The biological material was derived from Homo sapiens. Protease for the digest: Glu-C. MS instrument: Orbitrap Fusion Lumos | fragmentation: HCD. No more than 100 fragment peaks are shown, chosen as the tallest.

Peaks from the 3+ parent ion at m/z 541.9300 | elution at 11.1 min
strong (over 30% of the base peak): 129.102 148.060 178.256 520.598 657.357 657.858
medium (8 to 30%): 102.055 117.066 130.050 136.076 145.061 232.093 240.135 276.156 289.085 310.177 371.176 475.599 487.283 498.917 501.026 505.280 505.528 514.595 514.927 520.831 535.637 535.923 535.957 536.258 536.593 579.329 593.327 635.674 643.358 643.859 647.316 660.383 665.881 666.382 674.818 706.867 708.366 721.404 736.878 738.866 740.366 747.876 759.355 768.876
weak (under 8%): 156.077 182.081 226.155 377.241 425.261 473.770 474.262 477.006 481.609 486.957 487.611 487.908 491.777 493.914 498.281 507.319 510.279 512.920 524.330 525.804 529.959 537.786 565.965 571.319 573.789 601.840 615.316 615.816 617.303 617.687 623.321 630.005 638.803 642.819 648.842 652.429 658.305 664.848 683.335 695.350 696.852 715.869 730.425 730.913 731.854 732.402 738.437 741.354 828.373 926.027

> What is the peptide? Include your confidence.
SGSVGRVAM[Oxidation]SREDKE 0.99

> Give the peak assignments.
[(148.060, "y1 +E"), (276.156, "y2 +K"), (647.316, "y11²⁺"), (696.852, "y12²⁺ +V"), (740.366, "y13²⁺ +S"), (493.914, "y13³⁺"), (768.876, "y14²⁺ +G"), (512.920, "y14³⁺"), (145.061, "b2 +SG"), (232.093, "b3 +S"), (643.358, "b7"), (617.303, "b12²⁺"), (674.818, "b13²⁺ +D"), (738.866, "b14²⁺ +K"), (130.050, "y1-H2O"), (615.316, "y11-CH4SO²⁺"), (638.803, "y11-NH3²⁺"), (664.848, "y12-CH4SO²⁺"), (708.366, "y13-CH4SO²⁺"), (731.854, "y13-NH3²⁺"), (736.878, "y14-CH4SO²⁺"), (117.066, "a2"), (520.598, "p-CH4SO³⁺"), (535.923, "p-H2O³⁺"), (536.258, "p-NH3³⁺"), (102.055, "imm. E"), (536.593, "p-NH3³⁺ 13C"), (615.816, "y11-CH4SO²⁺ 13C")]